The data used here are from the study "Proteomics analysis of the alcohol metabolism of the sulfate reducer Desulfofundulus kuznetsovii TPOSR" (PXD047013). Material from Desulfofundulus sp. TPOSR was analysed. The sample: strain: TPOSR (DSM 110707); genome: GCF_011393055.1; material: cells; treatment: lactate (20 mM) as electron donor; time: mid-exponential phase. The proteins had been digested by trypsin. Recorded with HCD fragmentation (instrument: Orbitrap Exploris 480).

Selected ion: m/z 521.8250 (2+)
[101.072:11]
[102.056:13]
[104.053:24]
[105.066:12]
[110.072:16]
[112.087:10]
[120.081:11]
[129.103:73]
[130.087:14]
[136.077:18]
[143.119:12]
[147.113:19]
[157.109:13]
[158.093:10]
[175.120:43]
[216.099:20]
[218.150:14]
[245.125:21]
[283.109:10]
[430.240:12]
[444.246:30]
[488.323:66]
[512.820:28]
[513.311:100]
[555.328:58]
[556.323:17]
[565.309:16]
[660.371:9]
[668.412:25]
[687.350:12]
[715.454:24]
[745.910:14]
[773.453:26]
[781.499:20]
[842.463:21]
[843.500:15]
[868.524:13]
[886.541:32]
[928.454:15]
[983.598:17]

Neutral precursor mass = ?
Taking the proton mass 1.00728 off the m/z and then multiplying by 2 gives 1041.635 Da.

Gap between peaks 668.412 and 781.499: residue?
The gap comes to 113.087. The residue that fits is leucine or isoleucine (L/I), residue mass 113.084.

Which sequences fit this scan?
{"RILGDLISR": 0.99}

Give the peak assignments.
175.120 [y1]; 488.323 [y4]; 660.371 [y6]; 773.453 [y7]; 886.541 [y8]; 555.328 [b5]; 668.412 [b6]; 781.499 [b7]; 868.524 [b8]; 157.109 [y1-H2O]; 158.093 [y1-NH3]; 245.125 [y2-NH3]; 512.820 [precursor-H2O++]; 513.311 [precursor-NH3++]; 112.087 [imm. R-NH3]

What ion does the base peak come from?
The m/z 513.311 peak is precursor-NH3++, meaning the whole peptide after loss of ammonia.

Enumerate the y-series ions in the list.
y1, y4, y6, y7 and y8.